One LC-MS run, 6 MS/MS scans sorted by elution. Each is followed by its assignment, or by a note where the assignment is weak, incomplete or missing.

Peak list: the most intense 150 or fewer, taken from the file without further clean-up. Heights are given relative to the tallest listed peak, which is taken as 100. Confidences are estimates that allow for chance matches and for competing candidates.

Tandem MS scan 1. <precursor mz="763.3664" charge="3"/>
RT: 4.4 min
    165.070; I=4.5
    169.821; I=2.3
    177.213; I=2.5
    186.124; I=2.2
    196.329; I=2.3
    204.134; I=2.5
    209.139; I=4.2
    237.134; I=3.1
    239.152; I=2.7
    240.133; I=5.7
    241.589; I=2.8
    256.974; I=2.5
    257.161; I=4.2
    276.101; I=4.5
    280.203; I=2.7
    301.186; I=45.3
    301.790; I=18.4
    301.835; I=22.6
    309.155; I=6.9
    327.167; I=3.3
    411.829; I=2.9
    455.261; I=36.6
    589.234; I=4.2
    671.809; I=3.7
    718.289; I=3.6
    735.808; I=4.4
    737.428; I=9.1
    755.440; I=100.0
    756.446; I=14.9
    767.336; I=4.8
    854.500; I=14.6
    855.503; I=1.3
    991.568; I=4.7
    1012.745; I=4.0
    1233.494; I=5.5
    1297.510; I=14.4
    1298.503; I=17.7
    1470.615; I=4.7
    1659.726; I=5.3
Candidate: M[+15.9949]QQNAHN[+0.9840]GEAQAHVPTQKPGK - favoured, 80% or anything else - outside chance, 20%
Interpreted peaks: 755.440 (y7); 301.186 (y3); 455.261 (PTQK internal); 1298.503 (b12 13C); 756.446 (y7 13C); 854.500 (y8); 1297.510 (b12); 737.428 (y7-H2O); 309.155 (PTQ-H2O internal); 767.336 (b14^2); 991.568 (y9); 276.101 (b2); 589.234 (b5); 209.139 (HV-CO internal); 257.161 (QK internal); 327.167 (PTQ internal); 237.134 (HV internal); 204.134 (y2); 186.124 (y2-H2O); 855.503 (y8 13C)

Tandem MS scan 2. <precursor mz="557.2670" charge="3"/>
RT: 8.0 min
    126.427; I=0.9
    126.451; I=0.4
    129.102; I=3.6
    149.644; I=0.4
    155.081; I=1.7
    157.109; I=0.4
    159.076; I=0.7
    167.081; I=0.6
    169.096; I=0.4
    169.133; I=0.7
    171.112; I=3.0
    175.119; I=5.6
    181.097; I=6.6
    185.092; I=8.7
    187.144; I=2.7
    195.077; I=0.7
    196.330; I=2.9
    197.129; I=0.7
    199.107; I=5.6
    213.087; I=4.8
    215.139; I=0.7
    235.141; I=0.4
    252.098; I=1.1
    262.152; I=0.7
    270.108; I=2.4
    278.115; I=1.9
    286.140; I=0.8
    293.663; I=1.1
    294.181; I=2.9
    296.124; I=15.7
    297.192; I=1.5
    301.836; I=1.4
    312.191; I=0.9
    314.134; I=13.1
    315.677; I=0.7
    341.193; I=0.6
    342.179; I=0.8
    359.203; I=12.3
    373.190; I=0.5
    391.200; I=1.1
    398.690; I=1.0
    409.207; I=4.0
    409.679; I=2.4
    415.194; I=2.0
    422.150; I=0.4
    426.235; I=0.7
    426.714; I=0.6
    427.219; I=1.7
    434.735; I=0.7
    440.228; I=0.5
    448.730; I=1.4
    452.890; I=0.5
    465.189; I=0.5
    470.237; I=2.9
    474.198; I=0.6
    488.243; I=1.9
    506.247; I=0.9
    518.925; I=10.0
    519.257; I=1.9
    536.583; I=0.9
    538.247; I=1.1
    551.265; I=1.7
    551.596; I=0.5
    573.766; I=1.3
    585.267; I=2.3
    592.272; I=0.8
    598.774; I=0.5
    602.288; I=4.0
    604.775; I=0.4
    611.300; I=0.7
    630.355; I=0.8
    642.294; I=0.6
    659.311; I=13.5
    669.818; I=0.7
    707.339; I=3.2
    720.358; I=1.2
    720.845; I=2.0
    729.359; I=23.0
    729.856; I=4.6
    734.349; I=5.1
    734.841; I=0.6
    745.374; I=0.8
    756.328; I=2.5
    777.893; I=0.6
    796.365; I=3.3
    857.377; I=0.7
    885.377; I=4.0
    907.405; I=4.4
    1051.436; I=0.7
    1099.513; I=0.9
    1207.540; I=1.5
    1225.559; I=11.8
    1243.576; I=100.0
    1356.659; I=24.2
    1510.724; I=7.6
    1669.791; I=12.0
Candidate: DPTLPAKEHGNEPSR plus a sodium ion in place of a proton (+21.982 Da), site not determined - probable, 90%
Protein's organism: Sordaria macrospora
Interpreted peaks: 1243.576 (y11); 1356.659 (y12); 729.359 (y13^2); 296.124 (b3-H2O); 659.311 (y6); 314.134 (b3); 359.203 (y3); 1669.791 (precursor); 1225.559 (y11-H2O); 518.925 (y14^3); 185.092 (a2); 181.097 (PT-H2O internal); 199.107 (PT internal); 175.119 (y1); 213.087 (b2); 729.856 (y13^2 13C); 409.207 (b4-H2O); 602.288 (y5); 796.365 (y7); 171.112 (PT-CO internal); 294.181 (PTL-H2O internal); 470.237 (y4-H2O); 187.144 (TL-CO internal); 585.267 (y5-NH3); 720.845 (y13-NH3^2); 519.257 (y14^3 13C); 488.243 (y4); 551.265 (precursor-H2O^3); 427.219 (b4); 297.192 (PAK internal); 573.766 (y10^2); 720.358 (y13-H2O^2); 538.247 (y9^2); 398.690 (y7^2); 506.247 (b9^2); 312.191 (PTL internal); 286.140 (a3); 342.179 (y3-NH3); 197.129 (TL-H2O internal); 215.139 (TL internal); 195.077 (b2-H2O); 262.152 (y2); 642.294 (PAKE[+21.9819]HG internal); 341.193 (y3-H2O); 474.198 (y8^2); 551.596 (precursor-H2O^3 13C); 452.890 (y12^3); 157.109 (y1-H2O); 169.096 (PA internal)

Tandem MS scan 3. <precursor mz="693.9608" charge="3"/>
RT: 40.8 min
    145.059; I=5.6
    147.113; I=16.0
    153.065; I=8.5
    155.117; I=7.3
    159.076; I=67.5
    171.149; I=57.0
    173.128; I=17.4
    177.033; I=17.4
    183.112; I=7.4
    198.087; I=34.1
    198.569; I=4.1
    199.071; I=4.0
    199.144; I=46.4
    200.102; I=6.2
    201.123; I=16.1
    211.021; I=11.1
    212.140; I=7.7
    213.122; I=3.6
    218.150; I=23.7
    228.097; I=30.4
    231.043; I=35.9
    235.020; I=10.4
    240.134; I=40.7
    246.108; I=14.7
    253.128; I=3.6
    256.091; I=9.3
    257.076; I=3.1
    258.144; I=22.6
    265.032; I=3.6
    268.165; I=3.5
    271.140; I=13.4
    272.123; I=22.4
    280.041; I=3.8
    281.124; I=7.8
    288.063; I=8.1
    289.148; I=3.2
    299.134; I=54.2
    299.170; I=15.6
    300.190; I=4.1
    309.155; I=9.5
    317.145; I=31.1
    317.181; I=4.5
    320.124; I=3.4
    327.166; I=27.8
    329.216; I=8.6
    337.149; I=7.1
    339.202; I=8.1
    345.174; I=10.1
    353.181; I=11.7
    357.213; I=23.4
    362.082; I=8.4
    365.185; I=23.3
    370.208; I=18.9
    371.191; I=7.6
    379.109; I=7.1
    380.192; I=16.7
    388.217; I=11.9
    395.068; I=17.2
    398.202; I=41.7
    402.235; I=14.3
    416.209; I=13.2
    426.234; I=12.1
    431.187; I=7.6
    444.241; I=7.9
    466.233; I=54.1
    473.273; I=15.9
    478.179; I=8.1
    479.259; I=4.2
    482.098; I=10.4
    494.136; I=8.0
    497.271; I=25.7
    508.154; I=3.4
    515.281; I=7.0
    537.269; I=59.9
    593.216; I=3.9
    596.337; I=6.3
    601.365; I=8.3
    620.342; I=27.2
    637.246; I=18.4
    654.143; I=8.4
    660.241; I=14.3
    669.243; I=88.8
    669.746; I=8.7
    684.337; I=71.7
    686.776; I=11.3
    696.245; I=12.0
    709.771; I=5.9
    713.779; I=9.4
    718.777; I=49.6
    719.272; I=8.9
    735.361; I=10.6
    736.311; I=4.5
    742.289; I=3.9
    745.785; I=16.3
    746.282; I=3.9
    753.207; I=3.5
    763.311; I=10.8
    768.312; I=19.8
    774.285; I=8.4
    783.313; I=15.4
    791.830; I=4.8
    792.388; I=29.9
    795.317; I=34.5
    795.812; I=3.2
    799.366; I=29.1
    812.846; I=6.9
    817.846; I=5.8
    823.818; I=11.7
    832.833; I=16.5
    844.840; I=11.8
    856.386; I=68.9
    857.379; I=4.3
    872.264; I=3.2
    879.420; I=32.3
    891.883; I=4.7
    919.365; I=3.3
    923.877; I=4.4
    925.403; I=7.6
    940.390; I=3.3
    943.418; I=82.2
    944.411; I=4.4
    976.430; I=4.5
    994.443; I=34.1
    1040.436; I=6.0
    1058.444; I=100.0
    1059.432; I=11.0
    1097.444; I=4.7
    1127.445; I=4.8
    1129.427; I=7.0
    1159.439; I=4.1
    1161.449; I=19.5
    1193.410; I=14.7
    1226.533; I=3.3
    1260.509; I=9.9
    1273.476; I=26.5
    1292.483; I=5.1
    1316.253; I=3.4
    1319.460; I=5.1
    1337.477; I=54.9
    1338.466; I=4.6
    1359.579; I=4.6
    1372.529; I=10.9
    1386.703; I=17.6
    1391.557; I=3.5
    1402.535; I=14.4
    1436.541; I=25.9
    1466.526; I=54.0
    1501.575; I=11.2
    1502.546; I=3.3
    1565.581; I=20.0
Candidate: ASGTVVVC[+305.0682]DSGDFATM[+15.9949]AK - probable, 90%
Formula: C83H134N22O34S3 | Mass error: +0.5 ppm | Protein's organism: Sordaria macrospora | Residues the ladder does not order: A1-S2, G3-T4
Interpreted peaks: 1058.444 (y10); 943.418 (y9); 684.337 (y6); 856.386 (y8); 159.076 (b2); 537.269 (y5); 171.149 (VV-CO internal); 299.134 (b4-H2O); 466.233 (y4); 1466.526 (y11); 199.144 (VV internal); 398.202 (b5-H2O); 240.134 (GTV-H2O internal); 994.443 (y10-CH4SO); 198.087 (b3-H2O); 879.420 (y9-CH4SO); 317.145 (b4); 228.097 (SGT-H2O internal); 792.388 (y8-CH4SO); 799.366 (y7); 620.342 (y6-CH4SO); 497.271 (b6-H2O); 218.150 (y2); 357.213 (GTVV internal); 365.185 (y3); 258.144 (GTV internal); 1565.581 (y12); 832.833 (y13^2); 201.123 (y2-NH3); 147.113 (y1); 473.273 (y5-CH4SO); 246.108 (SGT internal); 402.235 (y4-CH4SO); 416.209 (b5); 388.217 (a5); 735.361 (y7-CH4SO); 345.174 (SGTV internal); 925.403 (y9-H2O); 515.281 (b6); 596.337 (b7-H2O); 1040.436 (y10-H2O); 145.059 (SG internal); 923.877 (y15-H2O^2); 300.190 (TVV internal); 320.124 (GDF internal); 508.154 (VC[+305.0682] internal); 289.148 (a4)

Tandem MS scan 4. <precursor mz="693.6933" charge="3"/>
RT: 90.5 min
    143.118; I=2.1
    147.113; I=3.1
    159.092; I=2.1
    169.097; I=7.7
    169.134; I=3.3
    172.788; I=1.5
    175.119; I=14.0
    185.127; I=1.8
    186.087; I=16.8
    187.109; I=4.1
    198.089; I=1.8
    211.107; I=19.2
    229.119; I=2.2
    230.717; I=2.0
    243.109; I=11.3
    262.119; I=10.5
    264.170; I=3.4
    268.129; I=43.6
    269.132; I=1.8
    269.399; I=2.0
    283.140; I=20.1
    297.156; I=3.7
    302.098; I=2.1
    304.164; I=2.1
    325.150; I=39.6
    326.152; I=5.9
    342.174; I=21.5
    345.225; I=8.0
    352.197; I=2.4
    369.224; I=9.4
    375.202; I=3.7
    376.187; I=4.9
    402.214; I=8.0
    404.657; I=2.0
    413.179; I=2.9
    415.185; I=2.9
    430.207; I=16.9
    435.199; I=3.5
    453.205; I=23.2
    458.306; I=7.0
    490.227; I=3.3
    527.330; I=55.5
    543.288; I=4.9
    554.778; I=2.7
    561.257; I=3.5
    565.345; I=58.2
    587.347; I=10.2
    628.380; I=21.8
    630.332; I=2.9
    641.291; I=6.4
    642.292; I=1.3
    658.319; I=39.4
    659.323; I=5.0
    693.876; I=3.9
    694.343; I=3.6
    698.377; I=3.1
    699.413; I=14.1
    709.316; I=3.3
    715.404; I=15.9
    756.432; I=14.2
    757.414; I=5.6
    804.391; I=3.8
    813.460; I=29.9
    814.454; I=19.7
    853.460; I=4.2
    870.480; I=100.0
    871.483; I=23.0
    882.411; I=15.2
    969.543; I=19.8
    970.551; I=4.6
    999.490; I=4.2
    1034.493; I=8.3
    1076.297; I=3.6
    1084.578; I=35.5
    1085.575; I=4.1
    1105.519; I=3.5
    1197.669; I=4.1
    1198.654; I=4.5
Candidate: LN[-17.0265]GGQPANFLDVGGGATPAAIR - favoured, 70% or anything else - outside chance, 30%
Interpreted peaks: 870.480 (y10); 527.330 (y5); 268.129 (b3); 325.150 (b4); 658.319 (PANFLD internal); 1084.578 (y12); 813.460 (y9); 453.205 (b5); 871.483 (y10 13C); 628.380 (y6); 283.140 (GQP internal); 969.543 (y11); 211.107 (b2); 430.207 (PANF internal); 186.087 (GQ internal); 882.411 (b9); 756.432 (y8); 699.413 (y7); 175.119 (y1); 243.109 (GGQ internal); 262.119 (NF internal); 169.097 (PA internal); 326.152 (b4 13C); 659.323 (PANFLD internal 13C); 376.187 (FLD internal); 970.551 (y11 13C); 853.460 (y10-NH3); 1085.575 (y12 13C); 1197.669 (y13); 297.156 (a4); 375.202 (NFL internal); 435.199 (b5-H2O); 264.170 (y5^2); 490.227 (NFLD internal); 229.119 (LD internal); 185.127 (AI internal); 269.132 (b3 13C)

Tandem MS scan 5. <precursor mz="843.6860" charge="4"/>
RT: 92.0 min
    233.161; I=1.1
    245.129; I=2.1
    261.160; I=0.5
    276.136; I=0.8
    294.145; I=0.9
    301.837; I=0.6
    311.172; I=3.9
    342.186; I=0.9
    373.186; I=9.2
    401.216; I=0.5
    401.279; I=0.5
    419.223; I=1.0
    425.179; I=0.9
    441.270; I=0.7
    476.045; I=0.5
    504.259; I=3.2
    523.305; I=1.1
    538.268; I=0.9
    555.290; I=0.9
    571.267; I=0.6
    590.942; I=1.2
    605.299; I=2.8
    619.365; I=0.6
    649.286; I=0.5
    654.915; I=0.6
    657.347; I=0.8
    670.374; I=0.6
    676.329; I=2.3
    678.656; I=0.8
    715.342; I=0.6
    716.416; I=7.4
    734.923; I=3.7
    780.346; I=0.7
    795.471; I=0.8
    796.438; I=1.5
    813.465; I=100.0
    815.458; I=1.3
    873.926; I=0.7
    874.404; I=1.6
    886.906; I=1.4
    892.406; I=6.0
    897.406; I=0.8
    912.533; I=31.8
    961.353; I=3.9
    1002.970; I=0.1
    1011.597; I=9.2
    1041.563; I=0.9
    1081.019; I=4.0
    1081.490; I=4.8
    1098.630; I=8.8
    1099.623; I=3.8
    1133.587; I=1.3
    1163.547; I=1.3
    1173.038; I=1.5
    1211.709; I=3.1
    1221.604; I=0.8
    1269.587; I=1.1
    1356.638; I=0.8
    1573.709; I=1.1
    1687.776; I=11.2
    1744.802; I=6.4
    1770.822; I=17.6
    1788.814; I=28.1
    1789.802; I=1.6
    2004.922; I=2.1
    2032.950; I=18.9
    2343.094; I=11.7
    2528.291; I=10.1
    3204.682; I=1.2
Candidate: LN[-17.0265]GVHTASEPQTHAFNTPFQLSVVPPSMLLR - outside chance, 35% or anything else - favoured, 65%
Interpreted peaks: 813.465 (y7); 912.533 (y8); 1788.814 (b17); 2032.950 (b19); 1770.822 (b17-H2O); 2343.094 (b22-H2O); 1687.776 (b16); 1011.597 (y9); 373.186 (b8-H2O^2); 1098.630 (y10); 716.416 (y6); 892.406 (b9); 1081.019 (b20^2); 734.923 (y13-H2O^2); 504.259 (b5); 1211.709 (y11); 605.299 (b6); 676.329 (b7); 245.129 (PF internal); 874.404 (b9-H2O); 796.438 (y7-NH3); 1573.709 (b15); 294.145 (b6-H2O^2); 1221.604 (b23-H2O^2); 276.136 (FQ internal); 619.365 (y5); 401.279 (y3)

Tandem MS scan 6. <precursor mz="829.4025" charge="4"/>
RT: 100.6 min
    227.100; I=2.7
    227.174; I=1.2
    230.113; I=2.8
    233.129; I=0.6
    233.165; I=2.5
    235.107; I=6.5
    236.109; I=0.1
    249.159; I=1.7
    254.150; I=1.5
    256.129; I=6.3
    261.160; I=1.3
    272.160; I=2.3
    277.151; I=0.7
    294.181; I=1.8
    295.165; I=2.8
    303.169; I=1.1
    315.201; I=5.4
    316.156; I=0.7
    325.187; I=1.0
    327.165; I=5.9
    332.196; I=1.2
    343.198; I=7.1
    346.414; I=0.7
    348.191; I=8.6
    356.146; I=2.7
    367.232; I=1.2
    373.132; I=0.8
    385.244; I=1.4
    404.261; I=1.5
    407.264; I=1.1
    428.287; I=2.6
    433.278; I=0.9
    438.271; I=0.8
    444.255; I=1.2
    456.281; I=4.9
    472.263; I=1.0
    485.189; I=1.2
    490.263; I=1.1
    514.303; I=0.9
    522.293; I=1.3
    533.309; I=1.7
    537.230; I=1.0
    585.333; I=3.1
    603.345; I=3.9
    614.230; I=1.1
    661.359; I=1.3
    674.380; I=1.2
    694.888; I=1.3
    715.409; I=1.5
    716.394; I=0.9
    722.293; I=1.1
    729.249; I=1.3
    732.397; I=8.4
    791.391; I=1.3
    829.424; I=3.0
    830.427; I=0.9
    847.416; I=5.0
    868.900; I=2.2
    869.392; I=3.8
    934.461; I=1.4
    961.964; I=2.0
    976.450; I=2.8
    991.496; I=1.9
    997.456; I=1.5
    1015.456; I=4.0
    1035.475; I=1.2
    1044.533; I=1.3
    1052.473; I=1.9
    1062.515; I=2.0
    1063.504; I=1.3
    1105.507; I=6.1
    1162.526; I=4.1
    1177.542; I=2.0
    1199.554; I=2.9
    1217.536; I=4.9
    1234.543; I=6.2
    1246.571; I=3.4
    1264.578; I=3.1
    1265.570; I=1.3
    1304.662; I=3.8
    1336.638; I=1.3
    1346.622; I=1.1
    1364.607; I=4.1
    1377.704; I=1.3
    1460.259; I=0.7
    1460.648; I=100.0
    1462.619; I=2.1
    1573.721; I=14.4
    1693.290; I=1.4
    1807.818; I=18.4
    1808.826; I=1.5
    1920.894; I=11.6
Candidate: ASAILFAM[+15.9949]EGADSLIAYLPEEEEDAQETKR at M+1 - secure, 99%
Formula: C143H225N35O53S | Protein's organism: Sordaria macrospora | Residues the ladder does not order: A1-A3, M8-L14, P19-E20, T28-R30
Interpreted peaks: 1460.648 (y12); 1807.818 (y15); 1573.721 (y13); 1920.894 (y16); 348.191 (IAY internal); 732.397 (y6); 343.198 (b4); 235.107 (AY internal); 1234.543 (y10); 1105.507 (y9); 315.201 (a4); 847.416 (y7); 456.281 (b5); 1217.536 (y10-NH3); 603.345 (b6); 585.333 (b6-H2O); 976.450 (y8); 230.113 (b3); 227.100 (PE internal); 356.146 (PEE internal); 428.287 (a5); 233.165 (LF-CO internal); 272.160 (SAI internal); 868.900 (y14^2); 533.309 (y4); 249.159 (YL-CO internal); 1808.826 (y15 13C); 254.150 (SAI-H2O internal); 404.261 (y3); 385.244 (SAIL internal); 729.249 (PEEEED internal); 661.359 (y5); 261.160 (LF internal); 332.196 (LFA internal); 674.380 (b7); 227.174 (IL internal); 485.189 (PEEE internal); 614.230 (PEEEE internal); 325.187 (b4-H2O); 373.132 (EGAD internal); 438.271 (b5-H2O); 277.151 (YL internal); 236.109 (AY internal 13C)

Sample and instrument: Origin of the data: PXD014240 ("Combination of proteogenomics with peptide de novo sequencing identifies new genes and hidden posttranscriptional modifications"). The sample was prepared from Sordaria macrospora. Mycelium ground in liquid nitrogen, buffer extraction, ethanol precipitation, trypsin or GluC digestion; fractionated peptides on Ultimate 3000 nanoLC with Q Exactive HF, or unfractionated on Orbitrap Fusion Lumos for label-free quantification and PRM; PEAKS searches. Conditions of this sample: strain: R19027 (wild type); genotype: wild type; genome: PRJNA391581; material: mycelium; time: 7 days; medium: BMM liquid medium; method: trypsin digestion, pH 8. Cleavage enzyme: trypsin.